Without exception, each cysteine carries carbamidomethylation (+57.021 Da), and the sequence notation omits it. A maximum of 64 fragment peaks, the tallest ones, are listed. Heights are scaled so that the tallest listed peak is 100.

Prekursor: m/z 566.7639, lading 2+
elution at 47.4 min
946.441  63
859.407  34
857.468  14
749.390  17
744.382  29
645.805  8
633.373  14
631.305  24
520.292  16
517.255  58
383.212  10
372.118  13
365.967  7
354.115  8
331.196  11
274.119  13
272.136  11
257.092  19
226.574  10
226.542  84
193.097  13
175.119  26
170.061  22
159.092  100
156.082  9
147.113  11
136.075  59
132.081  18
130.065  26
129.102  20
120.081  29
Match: WSDLNPMNR (confidence 99%)
Molecular formula: C48H73N15O15S
Calculated mass: 1131.5131 Da
Mass error: +0.1 ppm
Matched intensity: 45%
Bond coverage: 6 of 8
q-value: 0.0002
Protein: NAD-binding protein (FOMPIDRAFT_1026770, S8EP34)
Measured neutral mass: 1131.513 Da
Order not fixed by the main ion series: P6-N8
Fragment matches:
- imm W, 159.092
- y1, 175.119
- y2-NH3, 272.136
- b2, 274.119
- y4, 517.255
- y5, 631.305
- y6, 744.382
- y7, 859.407
- y8, 946.441

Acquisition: Species: Fomitopsis pinicola. The protein sample was treated with trypsin for digestion. What were the spectra measured on? Orbitrap Exploris 480.